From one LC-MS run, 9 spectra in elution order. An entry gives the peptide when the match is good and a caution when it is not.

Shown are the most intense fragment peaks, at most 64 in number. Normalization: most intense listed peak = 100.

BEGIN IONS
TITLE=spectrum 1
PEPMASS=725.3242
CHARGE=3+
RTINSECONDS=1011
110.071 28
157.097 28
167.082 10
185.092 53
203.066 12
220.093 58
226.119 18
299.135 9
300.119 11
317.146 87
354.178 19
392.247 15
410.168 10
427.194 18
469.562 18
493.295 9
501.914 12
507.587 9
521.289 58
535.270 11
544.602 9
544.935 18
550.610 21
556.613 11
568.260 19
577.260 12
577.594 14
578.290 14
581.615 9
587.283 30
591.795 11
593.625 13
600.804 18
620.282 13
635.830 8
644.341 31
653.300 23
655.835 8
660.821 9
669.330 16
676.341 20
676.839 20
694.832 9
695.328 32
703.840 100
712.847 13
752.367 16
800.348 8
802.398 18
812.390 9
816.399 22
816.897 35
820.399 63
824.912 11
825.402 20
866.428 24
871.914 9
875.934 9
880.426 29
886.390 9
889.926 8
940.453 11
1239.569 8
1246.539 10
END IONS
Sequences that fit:
  [TMTpro]-SEPSDHSRHS[Phospho]PQQPSN | 98%
Formula: C79[13C]7H134N27[15N]2O35P; Cleavages seen: 7 of 15; Protein: Tight junction protein 1 (TJP1, Q07157); Position in protein: 320-335
Assigned peaks:
110.071 Imm-H
157.097 PS-CO internal
167.082 PS-H2O internal
185.092 PS internal
203.066 y2-NH3
220.093 y2
226.119 PQ internal
299.135 y3-H2O
300.119 y3-NH3
317.146 y3
354.178 PQQ internal
392.247 b1
427.194 y4-H2O
493.295 a2
521.289 b2
591.795 b8-H2O^2
600.804 b8^2
660.821 b9-NH3^2
669.330 b9^2
703.840 b10-H3PO4^2
752.367 b11-H3PO4^2
802.398 b5-H2O
816.399 b12-H3PO4^2
816.897 b12-H3PO4^2+i
820.399 b5
880.426 b13-H3PO4^2

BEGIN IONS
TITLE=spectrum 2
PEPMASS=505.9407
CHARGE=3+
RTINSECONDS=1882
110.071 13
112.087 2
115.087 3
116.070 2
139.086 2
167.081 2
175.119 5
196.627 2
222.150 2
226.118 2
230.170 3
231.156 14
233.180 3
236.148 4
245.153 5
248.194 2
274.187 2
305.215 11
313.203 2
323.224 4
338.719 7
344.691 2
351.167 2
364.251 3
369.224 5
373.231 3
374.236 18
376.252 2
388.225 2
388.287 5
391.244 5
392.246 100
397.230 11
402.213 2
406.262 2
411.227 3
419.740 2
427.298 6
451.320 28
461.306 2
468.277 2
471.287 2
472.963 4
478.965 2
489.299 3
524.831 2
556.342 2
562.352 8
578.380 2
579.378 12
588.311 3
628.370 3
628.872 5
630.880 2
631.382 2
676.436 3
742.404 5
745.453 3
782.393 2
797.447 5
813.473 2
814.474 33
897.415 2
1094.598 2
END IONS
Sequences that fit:
  [TMTpro]-SPPSS[Phospho]PQK[TMTpro] | 90%
  [TMTpro]-SPPS[Phospho]SPQK[TMTpro] | 5%
Formula: C51[13C]14H109N12[15N]4O22P; Cleavages seen: 5 of 7; Protein: Fibronectin type-III domain-containing protein 3A (FNDC3A, Q9Y2H6); Position in protein: 203-210
Assigned peaks for the first candidate:
226.118 PQ internal
305.215 intact tag
338.719 y3^2
364.251 a1
373.231 y4-H3PO4^2
392.246 b1
451.320 y1
461.306 a2
471.287 b2-H2O
489.299 b2
562.352 y2-NH3
579.378 y2
676.436 y3
742.404 b5-H3PO4
745.453 y4-H3PO4

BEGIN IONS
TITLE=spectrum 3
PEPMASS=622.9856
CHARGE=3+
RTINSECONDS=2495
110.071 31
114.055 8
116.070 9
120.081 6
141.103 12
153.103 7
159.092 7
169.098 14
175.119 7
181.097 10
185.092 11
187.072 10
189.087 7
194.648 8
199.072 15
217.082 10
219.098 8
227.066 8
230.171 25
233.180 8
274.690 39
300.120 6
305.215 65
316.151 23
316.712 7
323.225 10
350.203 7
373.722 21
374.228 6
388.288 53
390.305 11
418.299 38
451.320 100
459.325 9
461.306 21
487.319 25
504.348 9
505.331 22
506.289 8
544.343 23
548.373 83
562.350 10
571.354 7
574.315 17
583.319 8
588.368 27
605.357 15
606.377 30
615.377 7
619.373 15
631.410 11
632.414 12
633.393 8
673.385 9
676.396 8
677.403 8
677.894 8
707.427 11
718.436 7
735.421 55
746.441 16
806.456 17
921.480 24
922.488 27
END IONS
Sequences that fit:
  [TMTpro]-LSTEADTDT[Phospho]PK[TMTpro] with an M+1 precursor | 95%
Formula: C64[13C]14H131N14[15N]4O31P; Cleavages seen: 8 of 10; Protein: Histone-lysine N-methyltransferase SETD2 (SETD2, Q9BYW2); Position in protein: 1864-1874
Assigned peaks:
187.072 AD internal
189.087 ST internal
199.072 DT-H2O internal
217.082 DT internal
274.690 y2^2
305.215 intact tag
373.722 y4-H3PO4^2
390.305 a1
418.299 b1
451.320 y1
487.319 b2-H2O
505.331 b2
548.373 y2
588.368 b3-H2O
606.377 b3
631.410 y3-H3PO4
632.414 y3-H3PO4+i
707.427 a4
735.421 b4
746.441 y4-H3PO4
806.456 b5
921.480 b6
922.488 b6+i

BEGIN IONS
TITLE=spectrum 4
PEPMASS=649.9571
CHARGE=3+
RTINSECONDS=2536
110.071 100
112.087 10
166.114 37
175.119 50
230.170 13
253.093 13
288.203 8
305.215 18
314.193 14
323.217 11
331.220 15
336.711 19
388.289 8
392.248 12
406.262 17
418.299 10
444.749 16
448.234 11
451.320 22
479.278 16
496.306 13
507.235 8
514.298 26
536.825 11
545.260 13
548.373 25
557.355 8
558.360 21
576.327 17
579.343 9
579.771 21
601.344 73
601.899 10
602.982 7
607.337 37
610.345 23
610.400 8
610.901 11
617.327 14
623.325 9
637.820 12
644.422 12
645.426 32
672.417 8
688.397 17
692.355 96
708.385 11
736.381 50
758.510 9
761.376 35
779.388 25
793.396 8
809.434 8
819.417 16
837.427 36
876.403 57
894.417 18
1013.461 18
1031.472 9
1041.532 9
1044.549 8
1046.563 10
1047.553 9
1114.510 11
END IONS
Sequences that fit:
  [TMTpro]-SSQETHDS[Phospho]PFC[Carbamidomethyl]LR | 99%
Formula: C72[13C]7H124N21[15N]2O30PS; Cleavages seen: 10 of 12; Protein: DEP domain-containing mTOR-interacting protein (DEPTOR, Q8TB45); Position in protein: 237-249
Assigned peaks:
110.071 Imm-H
112.087 Imm-R-NH3
175.119 y1
253.093 HD internal
288.203 y2
305.215 intact tag
392.248 b1
448.234 y3
479.278 b2
507.235 y8-H3PO4^2
545.260 b7^2
579.343 a3
579.771 b8-H3PO4^2
607.337 b3
692.355 y5
708.385 a4
736.381 b4
761.376 y6-H3PO4
809.434 a5
819.417 b5-H2O
837.427 b5
876.403 y7-H3PO4
1013.461 y8-H3PO4
1114.510 y9-H3PO4

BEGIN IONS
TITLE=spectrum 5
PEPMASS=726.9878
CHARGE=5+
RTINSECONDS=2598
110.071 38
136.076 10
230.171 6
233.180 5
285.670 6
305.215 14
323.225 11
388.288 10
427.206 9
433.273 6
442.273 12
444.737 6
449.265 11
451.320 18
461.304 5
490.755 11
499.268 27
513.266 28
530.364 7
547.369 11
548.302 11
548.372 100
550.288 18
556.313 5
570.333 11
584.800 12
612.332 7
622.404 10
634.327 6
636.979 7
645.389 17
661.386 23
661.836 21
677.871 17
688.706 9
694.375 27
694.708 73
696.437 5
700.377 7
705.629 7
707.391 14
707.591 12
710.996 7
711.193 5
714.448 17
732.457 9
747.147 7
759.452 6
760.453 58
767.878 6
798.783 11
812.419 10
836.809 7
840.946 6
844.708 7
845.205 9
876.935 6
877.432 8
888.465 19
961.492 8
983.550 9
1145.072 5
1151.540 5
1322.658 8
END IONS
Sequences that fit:
  [TMTpro]-HQFGNHIEGSPERDPSPVPK[TMTpro]PS[Phospho]PK[TMTpro] with an M+1 precursor | 90%
Formula: C140[13C]21H253N38[15N]6O48P; Cleavages seen: 10 of 23; Protein: EF-hand calcium-binding domain-containing protein 7 (EFCAB7, A8K855); Position in protein: 191-214
Assigned peaks:
110.071 Imm-H
285.670 b2^2
305.215 intact tag
442.273 b1
444.737 b5^2
451.320 y1
513.266 b6^2
530.364 y2-H2O
548.372 y2
570.333 b2
622.404 y6-H3PO4^2
634.327 b8^2
636.979 b14^3
700.377 b3-NH3
714.448 y4-H3PO4
760.453 y8-H2O^2
812.419 y4
888.465 b5
1145.072 b18^2

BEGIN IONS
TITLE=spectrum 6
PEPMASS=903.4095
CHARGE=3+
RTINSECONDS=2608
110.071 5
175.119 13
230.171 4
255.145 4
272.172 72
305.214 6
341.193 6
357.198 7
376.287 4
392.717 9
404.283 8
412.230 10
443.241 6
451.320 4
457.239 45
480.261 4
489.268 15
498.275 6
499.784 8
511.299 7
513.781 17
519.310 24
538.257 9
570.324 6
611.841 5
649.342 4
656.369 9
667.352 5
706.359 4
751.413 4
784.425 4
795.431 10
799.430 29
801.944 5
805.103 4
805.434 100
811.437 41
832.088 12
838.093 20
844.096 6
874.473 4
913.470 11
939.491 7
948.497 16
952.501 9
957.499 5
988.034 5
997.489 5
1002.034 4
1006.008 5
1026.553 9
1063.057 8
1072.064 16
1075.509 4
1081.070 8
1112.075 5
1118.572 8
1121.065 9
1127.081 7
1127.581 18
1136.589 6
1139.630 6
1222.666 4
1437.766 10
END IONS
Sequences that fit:
  [TMTpro]-VDHGAEIITQS[Phospho]PGRSS[Phospho]VAS[Phospho]PR | 30%
  [TMTpro]-VDHGAEIITQS[Phospho]PGRS[Phospho]SVAS[Phospho]PR | 30%
  [TMTpro]-VDHGAEIIT[Phospho]QSPGRSS[Phospho]VAS[Phospho]PR | 15%
  [TMTpro]-VDHGAEIIT[Phospho]QSPGRS[Phospho]SVAS[Phospho]PR | 15%
Protein: Microtubule-associated protein 2 (MAP2, P11137); Position in protein: 1772-1792
Assigned peaks for the first candidate:
110.071 Imm-H
175.119 y1
255.145 y2-NH3
272.172 y2
305.214 intact tag
341.193 y3-H3PO4
357.198 b4^2
376.287 a1
392.717 b5^2
404.283 b1
412.230 y4-H3PO4
457.239 b6^2
511.299 y5-H3PO4
513.781 b7^2
519.310 b2
538.257 y10-H3PO4^2
570.324 b8^2
611.841 b9-H2O^2
656.369 b3
784.425 b5
874.473 b14-H3PO4^2
913.470 b6
1026.553 b7
1075.509 y10-H3PO4
1139.630 b8
1222.666 b9-H2O
1437.766 b11-H3PO4

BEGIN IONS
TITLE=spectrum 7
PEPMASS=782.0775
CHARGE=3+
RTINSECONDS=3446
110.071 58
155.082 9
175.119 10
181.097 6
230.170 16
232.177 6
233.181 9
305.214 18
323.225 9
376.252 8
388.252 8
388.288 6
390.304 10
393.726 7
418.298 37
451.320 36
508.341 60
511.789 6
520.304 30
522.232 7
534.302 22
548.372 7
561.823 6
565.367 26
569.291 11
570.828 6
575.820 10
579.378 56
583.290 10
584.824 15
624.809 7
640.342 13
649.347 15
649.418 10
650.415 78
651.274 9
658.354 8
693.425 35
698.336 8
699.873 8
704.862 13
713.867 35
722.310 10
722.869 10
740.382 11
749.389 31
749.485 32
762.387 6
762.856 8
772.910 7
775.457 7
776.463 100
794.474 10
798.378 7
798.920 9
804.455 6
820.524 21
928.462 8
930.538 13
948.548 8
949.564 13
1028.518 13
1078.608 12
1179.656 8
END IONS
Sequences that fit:
  [TMTpro]-LFQT[Phospho]PGHTEEAVAAGK[TMTpro] | 99%
Formula: C89[13C]14H165N22[15N]4O33P; Cleavages seen: 13 of 15; Protein: Proliferation marker protein Ki-67 (MKI67, P46013); Position in protein: 1352-1367
Assigned peaks:
110.071 Imm-H
155.082 PG internal
305.214 intact tag
390.304 a1
418.298 b1
451.320 y1
508.341 y2
522.232 PGHTE internal
534.302 b7-H3PO4^2
565.367 b2
579.378 y3
583.290 b7^2
584.824 b8-H3PO4^2
624.809 b8-H2O^2
649.347 b9-H3PO4^2
650.415 y4
651.274 PGHTEE internal
693.425 b3
698.336 b9^2
713.867 b10-H3PO4^2
749.389 b11-H3PO4^2
749.485 y5
762.856 b10^2
776.463 b4-H3PO4
798.378 b11^2
798.920 b12-H3PO4^2
820.524 y6
930.538 b6-H3PO4
949.564 y7
1028.518 b6
1078.608 y8
1179.656 y9

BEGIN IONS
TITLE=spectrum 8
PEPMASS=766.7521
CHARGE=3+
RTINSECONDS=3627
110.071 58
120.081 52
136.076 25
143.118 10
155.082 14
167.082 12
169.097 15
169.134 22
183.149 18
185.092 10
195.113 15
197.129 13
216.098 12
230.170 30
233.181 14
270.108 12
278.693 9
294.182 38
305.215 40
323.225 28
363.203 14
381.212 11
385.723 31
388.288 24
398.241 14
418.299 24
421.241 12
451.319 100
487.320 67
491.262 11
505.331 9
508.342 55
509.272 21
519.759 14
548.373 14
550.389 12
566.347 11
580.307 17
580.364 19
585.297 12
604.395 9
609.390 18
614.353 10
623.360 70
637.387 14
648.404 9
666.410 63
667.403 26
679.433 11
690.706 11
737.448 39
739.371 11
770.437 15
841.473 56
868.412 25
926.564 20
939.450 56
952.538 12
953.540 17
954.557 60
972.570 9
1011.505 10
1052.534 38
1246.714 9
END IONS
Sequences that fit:
  [TMTpro]-LS[Phospho]PGEALPPVSQAGTGK[TMTpro] with an M+1 precursor | 99%
Formula: C86[13C]14H168N21[15N]4O33P; Cleavages seen: 12 of 16; Protein: Tensin-2 (TNS2, Q63HR2); Position in protein: 940-956
Assigned peaks:
155.082 PG internal
169.134 PV-CO internal
195.113 PP internal
197.129 PV internal
216.098 SQ internal
294.182 PPV internal
305.215 intact tag
381.212 PPVS internal
418.299 b1
451.319 y1
487.320 b2-H3PO4
508.342 y2
509.272 PPVSQ internal
580.307 PPVSQA internal
585.297 b2
609.390 y3
614.353 y10-H2O^2
623.360 y10^2
648.404 y4-H2O
666.410 y4
737.448 y5
739.371 b4
770.437 b5-H3PO4
841.473 b6-H3PO4
868.412 b5
939.450 b6
952.538 y7
953.540 y7+i
954.557 b7-H3PO4
1052.534 b7

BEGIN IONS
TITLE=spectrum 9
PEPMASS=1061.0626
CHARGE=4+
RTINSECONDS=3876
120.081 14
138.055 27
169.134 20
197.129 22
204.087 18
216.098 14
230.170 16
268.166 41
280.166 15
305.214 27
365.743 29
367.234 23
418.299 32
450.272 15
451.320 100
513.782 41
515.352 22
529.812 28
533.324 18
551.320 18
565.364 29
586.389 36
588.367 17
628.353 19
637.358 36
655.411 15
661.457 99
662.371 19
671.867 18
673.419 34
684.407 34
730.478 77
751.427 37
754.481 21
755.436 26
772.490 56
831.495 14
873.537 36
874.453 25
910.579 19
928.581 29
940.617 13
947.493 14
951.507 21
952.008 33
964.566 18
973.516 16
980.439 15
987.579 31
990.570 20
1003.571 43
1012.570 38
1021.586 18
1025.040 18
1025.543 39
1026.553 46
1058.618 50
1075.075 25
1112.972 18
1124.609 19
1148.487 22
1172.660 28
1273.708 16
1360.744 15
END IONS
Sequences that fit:
  [TMTpro]-PLASVTNANTSSTQAAPVAVTTPTVSSGQATPTS[Phospho]PIK[TMTpro] | 85%
  other | 15%
Formula: C167[13C]14H305N44[15N]4O65P; Cleavages seen: 13 of 36; Protein: Protein phosphatase 1 regulatory subunit 12A (PPP1R12A, O14974); Position in protein: 376-412
Assigned peaks:
169.134 PV-CO internal
197.129 PV internal
216.098 TN internal
268.166 APV internal
305.214 intact tag
365.743 y4-H3PO4^2
367.234 PVAV internal
451.320 y1
513.782 y6^2
515.352 b2
586.389 b3
655.411 b4-H2O
661.457 y3
673.419 b4
730.478 y4-H3PO4
754.481 b5-H2O
772.490 b5
873.537 b6
928.581 y6-H3PO4
987.579 b7
1026.553 y6
1058.618 b8
1172.660 b9
1273.708 b10
1360.744 b11

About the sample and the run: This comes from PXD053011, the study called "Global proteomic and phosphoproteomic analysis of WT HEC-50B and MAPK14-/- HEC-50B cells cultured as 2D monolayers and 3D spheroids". Derived from Homo sapiens. The proteins were cleaved with trypsin. How were the spectra acquired? On Orbitrap Exploris 480, using HCD.